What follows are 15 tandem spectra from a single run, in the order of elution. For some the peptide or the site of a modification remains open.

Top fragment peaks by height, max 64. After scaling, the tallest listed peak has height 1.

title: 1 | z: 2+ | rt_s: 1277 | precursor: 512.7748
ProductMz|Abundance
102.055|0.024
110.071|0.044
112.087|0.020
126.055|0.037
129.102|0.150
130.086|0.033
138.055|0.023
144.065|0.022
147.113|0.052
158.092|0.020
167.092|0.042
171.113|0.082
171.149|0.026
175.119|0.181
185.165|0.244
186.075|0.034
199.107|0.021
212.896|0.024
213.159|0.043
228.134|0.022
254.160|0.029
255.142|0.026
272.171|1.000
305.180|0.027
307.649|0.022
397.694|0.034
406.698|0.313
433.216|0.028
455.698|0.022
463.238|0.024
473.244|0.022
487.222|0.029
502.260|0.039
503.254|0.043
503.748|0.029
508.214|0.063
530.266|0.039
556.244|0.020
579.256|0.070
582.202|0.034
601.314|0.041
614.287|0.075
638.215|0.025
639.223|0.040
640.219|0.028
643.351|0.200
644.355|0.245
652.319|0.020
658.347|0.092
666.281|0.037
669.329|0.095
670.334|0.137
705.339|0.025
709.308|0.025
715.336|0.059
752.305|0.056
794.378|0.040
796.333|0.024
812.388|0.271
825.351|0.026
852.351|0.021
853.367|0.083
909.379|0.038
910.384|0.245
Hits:
  VLPTH(+57.02)DASK: 0.55
  VLPTHD(+57.02)ASK: 0.20
Ion assignments (first sequence): imm. H at 110.071 | y1-18 at 129.102 | y1-17 at 130.086 | y1 at 147.113 | a2 at 185.165 | b2 at 213.159 | y3 at 305.180 | y5^2 at 307.649 | y7-18^2 at 397.694 | y7^2 at 406.698 | y8^2 at 463.238 | PTH(+57.02)D internal at 508.214 | y5 at 614.287 | PTH(+57.02)DAS internal at 666.281 | y6 at 715.336 | y7-18 at 794.378 | y7 at 812.388

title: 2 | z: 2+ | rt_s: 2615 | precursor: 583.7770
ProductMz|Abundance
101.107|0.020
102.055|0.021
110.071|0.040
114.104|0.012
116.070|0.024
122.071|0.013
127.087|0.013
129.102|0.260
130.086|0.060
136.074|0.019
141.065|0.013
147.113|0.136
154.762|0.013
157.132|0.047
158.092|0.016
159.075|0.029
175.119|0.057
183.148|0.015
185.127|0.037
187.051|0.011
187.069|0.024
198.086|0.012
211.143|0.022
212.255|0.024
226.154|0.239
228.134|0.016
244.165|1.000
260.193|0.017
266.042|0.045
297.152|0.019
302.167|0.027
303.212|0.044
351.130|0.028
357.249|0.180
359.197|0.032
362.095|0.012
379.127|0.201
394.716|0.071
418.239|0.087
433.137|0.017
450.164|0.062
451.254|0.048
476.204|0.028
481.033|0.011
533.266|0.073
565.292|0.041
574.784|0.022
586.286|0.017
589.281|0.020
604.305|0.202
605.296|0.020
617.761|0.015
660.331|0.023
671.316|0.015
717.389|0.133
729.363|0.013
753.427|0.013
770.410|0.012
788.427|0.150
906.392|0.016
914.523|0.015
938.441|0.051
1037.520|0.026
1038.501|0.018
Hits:
  NC(+47.98)LALADDRK: 0.90
Mods: trioxidation on C2; Precursor error: -0.2 ppm; Intensity explained: 42%; Taxon: Mus musculus
Ion assignments: imm. K at 101.107 | y1-18 at 129.102 | y1-17 at 130.086 | y1 at 147.113 | b2 at 266.042 | y2 at 303.212 | a3 at 351.130 | y6^2 at 359.197 | b3 at 379.127 | y7^2 at 394.716 | y3 at 418.239 | b4-17 at 433.137 | b4 at 450.164 | y8^2 at 451.254 | y4 at 533.266 | y5-18 at 586.286 | y5 at 604.305 | y6 at 717.389 | y7-18 at 770.410 | y7 at 788.427

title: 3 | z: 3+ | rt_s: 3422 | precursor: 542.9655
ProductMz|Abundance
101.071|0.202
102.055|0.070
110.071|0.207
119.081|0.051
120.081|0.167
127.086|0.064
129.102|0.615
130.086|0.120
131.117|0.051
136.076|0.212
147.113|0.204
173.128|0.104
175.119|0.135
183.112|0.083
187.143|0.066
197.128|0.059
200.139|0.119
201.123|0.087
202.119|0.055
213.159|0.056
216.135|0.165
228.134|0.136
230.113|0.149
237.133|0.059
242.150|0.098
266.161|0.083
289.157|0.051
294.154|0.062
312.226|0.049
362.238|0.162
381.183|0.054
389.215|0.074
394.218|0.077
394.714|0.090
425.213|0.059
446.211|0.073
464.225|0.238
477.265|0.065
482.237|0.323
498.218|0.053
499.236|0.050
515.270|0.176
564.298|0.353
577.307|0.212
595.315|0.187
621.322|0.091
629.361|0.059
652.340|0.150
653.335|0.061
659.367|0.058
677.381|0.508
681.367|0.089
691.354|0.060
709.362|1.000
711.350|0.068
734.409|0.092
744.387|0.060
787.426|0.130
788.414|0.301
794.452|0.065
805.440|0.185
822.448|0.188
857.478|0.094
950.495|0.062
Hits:
  (+57.02)-HVSTLNIQLSDSKK: 0.45
  H(+57.02)VSTLNIQLSDSKK: 0.30
Ion assignments (first sequence): imm. Q at 101.071 | imm. H at 110.071 | y1-18 at 129.102 | y1-17 at 130.086 | y1 at 147.113 | LS-28 internal at 173.128 | LS-18 internal at 183.112 | LN-28 internal at 200.139 | LS internal at 201.123 | SK internal at 216.135 | LN internal at 228.134 | IQ internal at 242.150 | a2 at 266.161 | b5-18^2 at 289.157 | b2 at 294.154 | y3 at 362.238 | b3 at 381.183 | y7-18^2 at 394.218 | y7-17^2 at 394.714 | b4-18 at 464.225 | y4 at 477.265 | b4 at 482.237 | y5 at 564.298 | b5-18 at 577.307 | b5 at 595.315 | y6-18 at 659.367 | y6 at 677.381 | a6 at 681.367 | b6-18 at 691.354 | b6 at 709.362 | y7-18 at 787.426 | y7-17 at 788.414 | a7 at 794.452 | y7 at 805.440 | b7 at 822.448 | b8 at 950.495

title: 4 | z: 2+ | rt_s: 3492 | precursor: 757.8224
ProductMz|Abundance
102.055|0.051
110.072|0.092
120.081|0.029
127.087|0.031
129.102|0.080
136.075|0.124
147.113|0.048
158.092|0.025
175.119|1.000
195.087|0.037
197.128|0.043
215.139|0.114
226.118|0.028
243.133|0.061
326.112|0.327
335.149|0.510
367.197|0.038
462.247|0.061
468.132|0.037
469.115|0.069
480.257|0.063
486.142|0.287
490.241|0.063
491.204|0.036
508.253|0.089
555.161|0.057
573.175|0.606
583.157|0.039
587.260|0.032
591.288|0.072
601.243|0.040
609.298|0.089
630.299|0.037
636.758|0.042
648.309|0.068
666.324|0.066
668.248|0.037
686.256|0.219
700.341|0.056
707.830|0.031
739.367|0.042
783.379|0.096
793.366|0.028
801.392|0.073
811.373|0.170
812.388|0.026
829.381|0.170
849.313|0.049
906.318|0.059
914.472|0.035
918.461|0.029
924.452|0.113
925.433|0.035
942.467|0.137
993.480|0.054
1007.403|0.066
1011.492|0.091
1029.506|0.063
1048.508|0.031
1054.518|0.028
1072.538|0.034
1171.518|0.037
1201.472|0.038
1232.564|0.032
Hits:
  ELAGHTGYLSC(+57.02)C(+47.98)R: 0.90
Mods: carbamidomethylation on C11 and trioxidation on C12; Precursor error: +0.8 ppm; Intensity explained: 75%; Taxon: Mus musculus
Ion assignments: a1 at 102.055 | imm. H at 110.072 | imm. Y at 136.075 | y1-17 at 158.092 | y1 at 175.119 | GH internal at 195.087 | a2 at 215.139 | b2 at 243.133 | y2 at 326.112 | y3-18 at 468.132 | y3-17 at 469.115 | a5 at 480.257 | y3 at 486.142 | b5-18 at 490.241 | b5 at 508.253 | y4-18 at 555.161 | y4 at 573.175 | b6-18 at 591.288 | y10^2 at 601.243 | b6 at 609.298 | y11^2 at 636.758 | b7-18 at 648.309 | b7 at 666.324 | y5-18 at 668.248 | y5 at 686.256 | a8 at 801.392 | b8-18 at 811.373 | b8 at 829.381 | y6 at 849.313 | a9 at 914.472 | b9-18 at 924.452 | b9 at 942.467 | y8 at 1007.403 | b10-18 at 1011.492 | b10 at 1029.506 | b11-18 at 1171.518 | y10 at 1201.472

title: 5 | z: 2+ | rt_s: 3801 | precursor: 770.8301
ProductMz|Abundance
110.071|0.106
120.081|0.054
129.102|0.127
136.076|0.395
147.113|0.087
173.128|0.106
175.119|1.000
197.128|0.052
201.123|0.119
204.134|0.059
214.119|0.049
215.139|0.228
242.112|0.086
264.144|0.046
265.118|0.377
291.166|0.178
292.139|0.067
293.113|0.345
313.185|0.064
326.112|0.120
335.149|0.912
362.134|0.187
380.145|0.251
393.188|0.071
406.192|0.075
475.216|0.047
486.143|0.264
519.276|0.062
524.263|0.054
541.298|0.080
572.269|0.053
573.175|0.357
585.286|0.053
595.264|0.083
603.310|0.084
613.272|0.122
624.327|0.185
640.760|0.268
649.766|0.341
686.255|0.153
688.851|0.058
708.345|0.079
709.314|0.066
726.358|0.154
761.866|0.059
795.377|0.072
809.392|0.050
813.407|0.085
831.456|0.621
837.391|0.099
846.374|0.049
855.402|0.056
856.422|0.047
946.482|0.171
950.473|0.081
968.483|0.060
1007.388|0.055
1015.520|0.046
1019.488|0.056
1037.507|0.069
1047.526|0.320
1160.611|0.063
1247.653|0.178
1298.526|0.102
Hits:
  ELPGHTGYLSC(+47.98)C(+57.02)R: 0.90
Mods: trioxidation on C11 and carbamidomethylation on C12; Precursor error: +0.7 ppm; Intensity explained: 50%
Ion assignments: imm. H at 110.071 | imm. Y at 136.076 | LS-28 internal at 173.128 | y1 at 175.119 | LS internal at 201.123 | a2 at 215.139 | PGH internal at 292.139 | y2 at 335.149 | PGHT internal at 393.188 | y3 at 486.143 | y4 at 573.175 | PGHTGY internal at 613.272 | y11-18^2 at 640.760 | y11^2 at 649.766 | y5 at 686.255 | b8-18 at 837.391 | b8 at 855.402 | b9-18 at 950.473 | b9 at 968.483 | y8 at 1007.388 | b10-18 at 1037.507 | y11 at 1298.526

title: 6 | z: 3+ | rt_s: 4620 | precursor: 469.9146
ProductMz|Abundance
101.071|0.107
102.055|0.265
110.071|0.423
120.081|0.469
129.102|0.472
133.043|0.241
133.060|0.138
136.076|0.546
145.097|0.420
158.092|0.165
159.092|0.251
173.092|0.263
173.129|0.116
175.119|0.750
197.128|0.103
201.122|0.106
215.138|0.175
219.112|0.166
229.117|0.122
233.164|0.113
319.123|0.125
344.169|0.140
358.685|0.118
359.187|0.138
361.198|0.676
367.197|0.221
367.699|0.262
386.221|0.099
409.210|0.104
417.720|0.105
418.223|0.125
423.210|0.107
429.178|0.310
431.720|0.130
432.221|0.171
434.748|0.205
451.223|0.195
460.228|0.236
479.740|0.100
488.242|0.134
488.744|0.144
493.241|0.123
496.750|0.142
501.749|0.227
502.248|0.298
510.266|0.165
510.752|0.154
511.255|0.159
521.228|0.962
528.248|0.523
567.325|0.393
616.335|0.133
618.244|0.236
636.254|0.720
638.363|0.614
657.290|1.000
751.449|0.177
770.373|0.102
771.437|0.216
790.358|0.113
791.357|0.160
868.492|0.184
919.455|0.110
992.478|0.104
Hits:
  M(+15.99)ALD(-18.01)VEIATYRK: 0.25
Ion assignments: imm. E at 102.055 | y1-18 at 129.102 | imm. Y at 136.076 | b4 at 429.178 | b5 at 528.248 | y4 at 567.325 | y5 at 638.363 | b6 at 657.290 | y6 at 751.449 | b7 at 770.373

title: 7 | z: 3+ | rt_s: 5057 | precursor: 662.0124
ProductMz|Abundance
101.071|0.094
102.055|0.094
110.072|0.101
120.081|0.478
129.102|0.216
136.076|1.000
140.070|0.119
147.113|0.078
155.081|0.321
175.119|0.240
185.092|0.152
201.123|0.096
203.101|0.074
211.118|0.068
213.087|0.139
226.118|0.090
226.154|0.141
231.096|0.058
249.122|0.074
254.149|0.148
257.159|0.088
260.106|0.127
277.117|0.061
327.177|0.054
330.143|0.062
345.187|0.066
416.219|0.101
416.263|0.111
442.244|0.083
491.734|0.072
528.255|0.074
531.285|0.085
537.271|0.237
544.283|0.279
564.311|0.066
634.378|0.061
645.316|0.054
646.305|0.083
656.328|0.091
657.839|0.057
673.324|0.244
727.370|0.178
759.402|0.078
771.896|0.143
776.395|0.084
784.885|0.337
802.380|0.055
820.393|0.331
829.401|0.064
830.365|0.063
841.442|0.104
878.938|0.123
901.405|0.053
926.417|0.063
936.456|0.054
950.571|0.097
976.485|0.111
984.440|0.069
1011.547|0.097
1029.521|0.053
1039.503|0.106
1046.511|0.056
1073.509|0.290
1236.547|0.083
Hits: no reliable match

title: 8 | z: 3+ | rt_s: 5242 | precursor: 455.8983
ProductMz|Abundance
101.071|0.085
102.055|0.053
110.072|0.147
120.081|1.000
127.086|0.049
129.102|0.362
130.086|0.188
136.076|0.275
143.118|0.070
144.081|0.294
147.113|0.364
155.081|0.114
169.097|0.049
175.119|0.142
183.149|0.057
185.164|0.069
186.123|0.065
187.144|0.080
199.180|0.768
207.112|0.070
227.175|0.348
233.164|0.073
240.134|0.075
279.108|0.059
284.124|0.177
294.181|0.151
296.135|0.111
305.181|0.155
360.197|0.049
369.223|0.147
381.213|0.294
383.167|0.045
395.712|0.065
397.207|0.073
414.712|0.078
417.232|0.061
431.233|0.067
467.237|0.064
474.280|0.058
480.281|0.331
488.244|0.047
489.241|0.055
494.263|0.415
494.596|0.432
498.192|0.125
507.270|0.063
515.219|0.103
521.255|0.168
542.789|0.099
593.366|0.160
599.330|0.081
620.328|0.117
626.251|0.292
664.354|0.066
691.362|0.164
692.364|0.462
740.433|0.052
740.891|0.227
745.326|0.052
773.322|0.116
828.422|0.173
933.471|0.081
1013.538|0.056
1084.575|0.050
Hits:
  TH(+57.02)SDQFLVSFK: 0.40
  (+57.02)-THSDQFLVSFK: 0.30
Ion assignments (first sequence): imm. Q at 101.071 | imm. H at 110.072 | imm. F at 120.081 | y1-18 at 129.102 | y1-17 at 130.086 | y1 at 147.113 | y2 at 294.181 | b2 at 296.135 | y3 at 381.213 | b3 at 383.167 | y4 at 480.281 | b4 at 498.192 | y5 at 593.366 | b5 at 626.251 | y6 at 740.433 | a6 at 745.326 | b6 at 773.322

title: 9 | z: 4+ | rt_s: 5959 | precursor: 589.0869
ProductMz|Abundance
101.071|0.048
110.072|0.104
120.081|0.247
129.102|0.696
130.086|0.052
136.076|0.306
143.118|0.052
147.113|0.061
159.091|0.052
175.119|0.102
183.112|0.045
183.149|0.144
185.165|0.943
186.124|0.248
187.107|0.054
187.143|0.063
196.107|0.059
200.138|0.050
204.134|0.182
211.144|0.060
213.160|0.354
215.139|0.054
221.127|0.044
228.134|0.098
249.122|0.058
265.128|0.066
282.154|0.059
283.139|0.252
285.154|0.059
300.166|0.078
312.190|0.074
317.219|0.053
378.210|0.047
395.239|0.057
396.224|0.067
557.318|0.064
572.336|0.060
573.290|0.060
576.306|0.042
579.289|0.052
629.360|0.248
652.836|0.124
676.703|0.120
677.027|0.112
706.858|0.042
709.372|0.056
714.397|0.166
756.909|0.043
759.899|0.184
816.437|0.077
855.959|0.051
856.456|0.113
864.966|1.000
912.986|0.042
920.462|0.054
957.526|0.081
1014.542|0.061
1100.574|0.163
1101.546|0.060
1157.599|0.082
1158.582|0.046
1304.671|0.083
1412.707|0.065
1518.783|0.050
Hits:
  LVINGKPITIFQERDPTNIK(+57.02): 0.60
  LVINGKPITIFQERD(+57.02)PTNIK: 0.05
  LVINGKPITIFQE(+57.02)RDPTNIK: 0.05
Ion assignments (first sequence): imm. Q at 101.071 | imm. F at 120.081 | PI-28 internal at 183.149 | a2 at 185.165 | y1-18 at 186.124 | y1-17 at 187.107 | IT-28 internal at 187.143 | IN-28 internal at 200.138 | y1 at 204.134 | PI internal at 211.144 | b2 at 213.160 | IT internal at 215.139 | IN internal at 228.134 | ING internal at 285.154 | NGK internal at 300.166 | PIT internal at 312.190 | y2 at 317.219 | y9^2 at 579.289 | y5 at 629.360 | y10^2 at 652.836 | y17^3 at 676.703 | y11^2 at 709.372 | y18^3 at 714.397 | y12^2 at 759.899 | y13^2 at 816.437 | y14-18^2 at 855.959 | y14-17^2 at 856.456 | y14^2 at 864.966 | y16^2 at 957.526 | y17^2 at 1014.542 | y9 at 1157.599 | y10 at 1304.671 | y12 at 1518.783

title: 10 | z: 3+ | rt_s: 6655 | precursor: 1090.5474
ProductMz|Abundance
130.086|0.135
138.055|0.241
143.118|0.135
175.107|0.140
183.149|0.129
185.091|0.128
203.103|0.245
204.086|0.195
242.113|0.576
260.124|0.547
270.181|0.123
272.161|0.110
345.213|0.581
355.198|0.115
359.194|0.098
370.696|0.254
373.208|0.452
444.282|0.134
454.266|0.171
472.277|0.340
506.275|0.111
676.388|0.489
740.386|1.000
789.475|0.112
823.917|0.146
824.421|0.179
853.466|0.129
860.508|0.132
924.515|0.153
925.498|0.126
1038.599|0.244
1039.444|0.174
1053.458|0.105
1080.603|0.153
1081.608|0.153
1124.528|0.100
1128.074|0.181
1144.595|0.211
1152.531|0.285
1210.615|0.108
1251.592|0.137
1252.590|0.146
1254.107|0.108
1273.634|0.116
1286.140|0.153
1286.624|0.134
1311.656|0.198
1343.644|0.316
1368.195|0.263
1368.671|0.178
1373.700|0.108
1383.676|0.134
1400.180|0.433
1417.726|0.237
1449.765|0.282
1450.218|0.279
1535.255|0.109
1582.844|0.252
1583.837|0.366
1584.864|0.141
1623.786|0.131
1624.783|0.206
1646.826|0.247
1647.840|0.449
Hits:
  TTGIVLDSGDGVTH(+57.02)NVPIYEGYALPHAIM(+15.99)R: 0.20
  TTGIVLD(+57.02)SGDGVTHNVPIYEGYALPHAIM(+15.99)R: 0.10
  TTGIVLDSGD(+57.02)GVTHNVPIYEGYALPHAIM(+15.99)R: 0.10
Ion assignments (first sequence): a2 at 175.107 | b2-18 at 185.091 | b2 at 203.103 | b3-18 at 242.113 | b3 at 260.124 | GIV internal at 270.181 | TGI internal at 272.161 | a4 at 345.213 | b4-18 at 355.198 | y6^2 at 370.696 | b4 at 373.208 | a5 at 444.282 | b5-18 at 454.266 | b5 at 472.277 | y4 at 506.275 | y6-64 at 676.388 | y6 at 740.386 | y7-64 at 789.475 | y14^2 at 823.917 | y14^2 iso1 at 824.421 | y7 at 853.466 | y8-64 at 860.508 | y8 at 924.515 | y10 at 1144.595 | y11 at 1273.634 | b26-18^2 at 1373.700 | y14-64 at 1582.844 | y14-64 iso1 at 1583.837 | b16 at 1623.786 | b16 iso1 at 1624.783 | y14 at 1646.826 | y14 iso1 at 1647.840

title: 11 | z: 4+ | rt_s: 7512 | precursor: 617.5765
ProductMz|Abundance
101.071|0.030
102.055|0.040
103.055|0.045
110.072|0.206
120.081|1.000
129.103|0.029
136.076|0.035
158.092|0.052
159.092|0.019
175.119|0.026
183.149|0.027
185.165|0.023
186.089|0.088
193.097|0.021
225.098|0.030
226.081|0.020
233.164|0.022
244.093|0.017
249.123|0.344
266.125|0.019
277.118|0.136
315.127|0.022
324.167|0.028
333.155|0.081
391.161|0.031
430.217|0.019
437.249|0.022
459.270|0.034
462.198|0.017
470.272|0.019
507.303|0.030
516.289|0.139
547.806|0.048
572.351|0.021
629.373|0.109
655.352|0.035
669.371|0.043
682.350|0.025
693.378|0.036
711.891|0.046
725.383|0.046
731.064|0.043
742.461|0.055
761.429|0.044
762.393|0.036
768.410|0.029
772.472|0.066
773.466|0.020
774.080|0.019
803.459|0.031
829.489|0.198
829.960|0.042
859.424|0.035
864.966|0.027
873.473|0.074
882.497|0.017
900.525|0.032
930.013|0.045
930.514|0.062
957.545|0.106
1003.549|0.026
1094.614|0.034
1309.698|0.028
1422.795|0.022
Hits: no peptide assigned

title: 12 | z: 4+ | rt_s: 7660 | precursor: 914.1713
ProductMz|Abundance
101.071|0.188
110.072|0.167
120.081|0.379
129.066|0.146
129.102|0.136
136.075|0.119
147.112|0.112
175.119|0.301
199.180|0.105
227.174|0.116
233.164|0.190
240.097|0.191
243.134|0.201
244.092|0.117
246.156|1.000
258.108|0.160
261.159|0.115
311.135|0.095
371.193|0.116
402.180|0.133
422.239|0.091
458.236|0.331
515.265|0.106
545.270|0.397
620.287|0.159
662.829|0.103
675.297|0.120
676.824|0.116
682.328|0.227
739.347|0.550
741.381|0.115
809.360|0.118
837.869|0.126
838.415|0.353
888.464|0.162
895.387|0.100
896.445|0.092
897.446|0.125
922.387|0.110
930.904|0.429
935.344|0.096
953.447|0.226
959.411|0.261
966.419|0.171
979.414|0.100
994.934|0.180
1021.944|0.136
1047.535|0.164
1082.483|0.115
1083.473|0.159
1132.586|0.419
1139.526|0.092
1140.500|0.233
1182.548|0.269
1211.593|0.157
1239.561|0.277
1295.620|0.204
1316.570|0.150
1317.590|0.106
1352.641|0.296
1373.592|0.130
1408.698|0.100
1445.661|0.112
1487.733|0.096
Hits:
  FLSEH(+57.02)PGGEEVLLEQAGADATESFEDVGHSPDAR: 0.25
  FLSEHPGGEEVLLEQAGAD(+57.02)ATESFEDVGHSPDAR: 0.10
  FLSEHPGGEEVLLEQAGADATE(+57.02)SFEDVGHSPDAR: 0.10
  FLSEHPGGE(+57.02)EVLLEQAGADATESFEDVGHSPDAR: 0.10
Ion assignments (first sequence): imm. Q at 101.071 | imm. H at 110.072 | imm. F at 120.081 | AG internal at 129.066 | y1 at 175.119 | LL-28 internal at 199.180 | LL internal at 227.174 | a2 at 233.164 | EQ-18 internal at 240.097 | LE internal at 243.134 | GGE internal at 244.092 | y2 at 246.156 | EQ internal at 258.108 | b2 at 261.159 | LEQ internal at 371.193 | y4 at 458.236 | y5 at 545.270 | b11^2 at 620.287 | b12^2 at 676.824 | y6 at 682.328 | y7 at 739.347 | y15^2 at 809.360 | y8 at 838.415 | b16^2 at 897.446 | y18-17^2 at 922.387 | y18^2 at 930.904 | y9 at 953.447 | y19^2 at 966.419 | y20-17^2 at 1021.944 | y10 at 1082.483 | b10 at 1140.500 | b11 at 1239.561 | y12 at 1316.570 | b12 at 1352.641

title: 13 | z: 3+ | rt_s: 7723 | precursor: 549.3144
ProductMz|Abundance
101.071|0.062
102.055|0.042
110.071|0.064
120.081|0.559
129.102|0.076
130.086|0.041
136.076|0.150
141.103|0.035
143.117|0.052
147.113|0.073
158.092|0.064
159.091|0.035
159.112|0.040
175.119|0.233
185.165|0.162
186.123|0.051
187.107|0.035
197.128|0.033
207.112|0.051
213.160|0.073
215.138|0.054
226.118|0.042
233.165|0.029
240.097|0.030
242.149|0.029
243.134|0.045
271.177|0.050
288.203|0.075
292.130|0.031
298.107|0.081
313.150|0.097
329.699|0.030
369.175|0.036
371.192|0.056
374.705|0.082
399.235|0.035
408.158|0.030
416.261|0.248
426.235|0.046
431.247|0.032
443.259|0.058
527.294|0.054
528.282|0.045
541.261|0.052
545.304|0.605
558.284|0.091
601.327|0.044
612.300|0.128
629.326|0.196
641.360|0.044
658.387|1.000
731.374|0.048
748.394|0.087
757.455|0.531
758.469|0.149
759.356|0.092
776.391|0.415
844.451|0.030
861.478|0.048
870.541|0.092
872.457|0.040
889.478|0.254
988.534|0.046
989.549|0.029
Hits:
  (+57.02)-SGKLDAFLVLEQLR: 0.50
  SGK(+57.02)LDAFLVLEQLR: 0.20
Ion assignments (first sequence): imm. Q at 101.071 | imm. E at 102.055 | imm. F at 120.081 | y1-17 at 158.092 | y1 at 175.119 | LV-28 internal at 185.165 | GK internal at 186.123 | LV internal at 213.160 | LE-28 internal at 215.138 | QL internal at 242.149 | LE internal at 243.134 | y2-17 at 271.177 | y2 at 288.203 | b3-17 at 313.150 | y5^2 at 329.699 | LEQ internal at 371.192 | y3-17 at 399.235 | y3 at 416.261 | b4-17 at 426.235 | b4 at 443.259 | y4-18 at 527.294 | y4-17 at 528.282 | b5-17 at 541.261 | y4 at 545.304 | b5 at 558.284 | a6 at 601.327 | b6-17 at 612.300 | b6 at 629.326 | y5-17 at 641.360 | y5 at 658.387 | a7 at 748.394 | y6 at 757.455 | b7 at 776.391 | a8 at 861.478 | y7 at 870.541 | b8-17 at 872.457 | b8 at 889.478

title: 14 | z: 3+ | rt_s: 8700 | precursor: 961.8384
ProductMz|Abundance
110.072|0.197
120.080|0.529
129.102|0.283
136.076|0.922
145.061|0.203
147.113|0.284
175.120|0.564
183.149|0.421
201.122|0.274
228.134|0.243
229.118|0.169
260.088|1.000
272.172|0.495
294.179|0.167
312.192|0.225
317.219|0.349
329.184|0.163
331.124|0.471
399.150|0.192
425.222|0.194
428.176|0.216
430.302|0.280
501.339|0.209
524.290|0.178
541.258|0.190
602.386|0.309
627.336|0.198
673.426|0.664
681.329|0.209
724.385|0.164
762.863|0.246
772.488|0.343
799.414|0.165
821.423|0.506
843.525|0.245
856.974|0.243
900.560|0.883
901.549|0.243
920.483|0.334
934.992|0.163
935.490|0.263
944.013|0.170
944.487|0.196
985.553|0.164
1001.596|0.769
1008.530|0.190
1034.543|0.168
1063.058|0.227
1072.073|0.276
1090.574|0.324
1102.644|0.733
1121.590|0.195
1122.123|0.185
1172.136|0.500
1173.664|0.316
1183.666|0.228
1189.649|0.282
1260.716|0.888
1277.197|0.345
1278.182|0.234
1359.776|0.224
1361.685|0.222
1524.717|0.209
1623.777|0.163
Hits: no confident match

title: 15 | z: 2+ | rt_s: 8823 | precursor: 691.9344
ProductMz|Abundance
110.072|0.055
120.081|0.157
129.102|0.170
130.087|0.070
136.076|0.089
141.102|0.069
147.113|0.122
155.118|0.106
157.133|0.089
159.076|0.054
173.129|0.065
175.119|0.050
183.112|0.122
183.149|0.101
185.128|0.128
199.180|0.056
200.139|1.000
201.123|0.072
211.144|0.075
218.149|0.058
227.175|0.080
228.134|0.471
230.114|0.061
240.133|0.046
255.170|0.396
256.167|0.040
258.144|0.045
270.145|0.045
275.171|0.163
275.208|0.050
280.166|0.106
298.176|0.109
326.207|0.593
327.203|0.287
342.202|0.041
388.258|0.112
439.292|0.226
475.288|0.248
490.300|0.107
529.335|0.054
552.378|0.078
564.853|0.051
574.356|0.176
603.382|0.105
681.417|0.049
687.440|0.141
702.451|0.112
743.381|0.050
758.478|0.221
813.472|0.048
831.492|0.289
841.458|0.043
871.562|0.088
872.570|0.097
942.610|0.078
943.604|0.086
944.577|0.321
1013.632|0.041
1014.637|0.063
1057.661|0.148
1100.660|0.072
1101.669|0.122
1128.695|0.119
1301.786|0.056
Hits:
  (+27.99)-LIALLEVLSQKK: 0.85
Mods: formylation on the N-terminus; Precursor error: -0.1 ppm; Intensity explained: 37%; Taxon: Mus musculus
Ion assignments: y1-18 at 129.102 | y1-17 at 130.087 | y1 at 147.113 | a2 at 227.175 | b2 at 255.170 | y2 at 275.208 | b3 at 326.207 | LEV internal at 342.202 | b4 at 439.292 | y4 at 490.300 | y9^2 at 529.335 | b5 at 552.378 | y10^2 at 564.853 | y5 at 603.382 | b6 at 681.417 | y6 at 702.451 | y7 at 831.492 | y8 at 944.577 | y9 at 1057.661 | y10 at 1128.695

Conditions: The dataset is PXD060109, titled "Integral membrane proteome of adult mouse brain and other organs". Species: Mus musculus. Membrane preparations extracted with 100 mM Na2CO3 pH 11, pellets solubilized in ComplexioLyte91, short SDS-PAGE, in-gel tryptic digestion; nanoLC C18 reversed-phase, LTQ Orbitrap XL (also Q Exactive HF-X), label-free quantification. The sample: genotype: wild type; material: bladder; extract: integral membrane fraction (carbonate-extracted); time: adult. Protein cleavage by trypsin.